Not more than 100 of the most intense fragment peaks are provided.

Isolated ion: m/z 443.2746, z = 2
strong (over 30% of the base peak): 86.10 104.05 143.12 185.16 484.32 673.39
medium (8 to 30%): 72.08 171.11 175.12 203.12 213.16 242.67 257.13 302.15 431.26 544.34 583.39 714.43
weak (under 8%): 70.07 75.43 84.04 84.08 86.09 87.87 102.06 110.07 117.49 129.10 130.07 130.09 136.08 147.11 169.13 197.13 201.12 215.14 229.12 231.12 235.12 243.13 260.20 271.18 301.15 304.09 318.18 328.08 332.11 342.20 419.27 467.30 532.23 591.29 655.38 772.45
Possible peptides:
#1 LDIIINGK [very likely]
Modifications: none
Elemental formula: C40H72N10O12
Monoisotopic mass: 884.5331 Da
Observed mass: 884.535 Da
Order not shown by the fragments: N6-G7
Interpreted peaks:
imm. L/I 86.10
y5 544.34
y4 431.26
y1 147.11
y1-H2O 129.10
y7 772.45
y3 318.18
b3 342.20
y3-NH3 301.15
a2 201.12
imm. K-NH3 84.08
y1-NH3 130.09
b2 229.12

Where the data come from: This sample is of Maribacter sp. MAR_2009_72 origin. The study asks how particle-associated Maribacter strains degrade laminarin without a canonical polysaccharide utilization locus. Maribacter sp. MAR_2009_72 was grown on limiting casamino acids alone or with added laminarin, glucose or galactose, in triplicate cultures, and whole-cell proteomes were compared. Experimental condition: strain: MAR_2009_72 (DSM 29384); material: cells; medium: HaHa_100V with 0.3 g/L casamino acids; treatment: galactose; dose: 2 g/L; time: harvest at OD600 0.25. Digestion was done with trypsin. Note that the data were acquired on Q Exactive HF with HCD fragmentation.